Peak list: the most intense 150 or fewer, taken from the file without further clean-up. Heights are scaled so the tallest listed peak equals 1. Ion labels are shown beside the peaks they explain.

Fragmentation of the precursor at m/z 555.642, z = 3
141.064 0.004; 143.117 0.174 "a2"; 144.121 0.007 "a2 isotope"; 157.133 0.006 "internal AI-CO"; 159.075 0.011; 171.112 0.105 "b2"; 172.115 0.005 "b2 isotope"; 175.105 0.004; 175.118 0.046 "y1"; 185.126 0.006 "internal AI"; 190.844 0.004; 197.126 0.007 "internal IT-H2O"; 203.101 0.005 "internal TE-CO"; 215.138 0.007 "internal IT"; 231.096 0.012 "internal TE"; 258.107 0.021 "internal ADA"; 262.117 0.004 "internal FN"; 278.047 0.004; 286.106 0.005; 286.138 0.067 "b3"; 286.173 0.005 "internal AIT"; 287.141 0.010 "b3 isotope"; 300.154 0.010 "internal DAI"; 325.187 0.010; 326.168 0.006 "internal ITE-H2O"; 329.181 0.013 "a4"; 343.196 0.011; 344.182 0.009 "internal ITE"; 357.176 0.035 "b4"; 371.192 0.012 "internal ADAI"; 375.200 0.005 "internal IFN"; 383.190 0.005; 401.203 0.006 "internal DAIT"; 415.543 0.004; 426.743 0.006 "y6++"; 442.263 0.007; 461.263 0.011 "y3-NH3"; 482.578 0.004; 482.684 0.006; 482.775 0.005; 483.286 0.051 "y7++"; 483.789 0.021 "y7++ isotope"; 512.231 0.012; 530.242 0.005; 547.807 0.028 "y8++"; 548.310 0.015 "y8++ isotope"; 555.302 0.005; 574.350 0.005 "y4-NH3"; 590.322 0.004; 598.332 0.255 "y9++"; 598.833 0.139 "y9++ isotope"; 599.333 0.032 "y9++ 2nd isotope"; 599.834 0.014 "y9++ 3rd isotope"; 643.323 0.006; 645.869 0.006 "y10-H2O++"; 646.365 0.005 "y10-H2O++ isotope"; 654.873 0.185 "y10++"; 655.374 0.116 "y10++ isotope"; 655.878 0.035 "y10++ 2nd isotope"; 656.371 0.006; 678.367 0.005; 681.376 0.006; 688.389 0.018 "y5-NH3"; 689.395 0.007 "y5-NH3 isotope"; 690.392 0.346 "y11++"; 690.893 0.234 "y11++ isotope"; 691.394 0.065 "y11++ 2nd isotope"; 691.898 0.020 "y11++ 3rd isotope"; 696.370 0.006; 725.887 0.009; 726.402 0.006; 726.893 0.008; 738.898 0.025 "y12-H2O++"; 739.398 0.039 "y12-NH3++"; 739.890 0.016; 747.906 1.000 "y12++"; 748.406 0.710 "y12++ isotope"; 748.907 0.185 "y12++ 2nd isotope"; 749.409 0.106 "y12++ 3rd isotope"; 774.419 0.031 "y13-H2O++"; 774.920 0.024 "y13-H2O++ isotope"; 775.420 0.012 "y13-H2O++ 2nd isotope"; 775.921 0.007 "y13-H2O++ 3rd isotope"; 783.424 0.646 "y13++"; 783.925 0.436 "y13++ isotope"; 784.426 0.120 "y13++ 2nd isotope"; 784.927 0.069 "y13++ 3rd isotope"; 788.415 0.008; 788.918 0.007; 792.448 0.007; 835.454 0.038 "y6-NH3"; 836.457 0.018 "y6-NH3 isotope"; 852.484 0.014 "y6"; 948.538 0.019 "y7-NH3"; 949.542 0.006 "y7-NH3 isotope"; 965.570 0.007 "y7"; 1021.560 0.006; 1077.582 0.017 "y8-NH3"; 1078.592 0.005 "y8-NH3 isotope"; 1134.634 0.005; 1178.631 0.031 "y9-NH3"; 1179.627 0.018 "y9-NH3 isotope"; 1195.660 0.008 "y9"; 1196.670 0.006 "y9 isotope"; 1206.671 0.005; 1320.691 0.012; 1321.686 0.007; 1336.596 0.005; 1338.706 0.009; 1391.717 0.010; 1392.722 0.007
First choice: VADAITEIFNIFRR
Conf.: 99%
Not ruled out: n/a
Mods: none | Chemical formula: C76H121N21O21 | Share of listed intensity explained: 96% | Backbone bonds with an ion: 9 of 13 | Protein: Methionine--tRNA ligase (metG, C0CV54) | Residues: 411-424 | Measured neutral mass: 1663.904 Da | Residues the ladder does not order: F9-R13

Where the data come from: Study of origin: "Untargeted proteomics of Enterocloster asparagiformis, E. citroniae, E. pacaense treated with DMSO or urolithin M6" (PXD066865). Recorded for this sample: material: cell lysate; treatment: vehicle (DMSO); time: 4 h. Enzymatic digestion was performed using trypsin. The spectra were recorded on Orbitrap Fusion.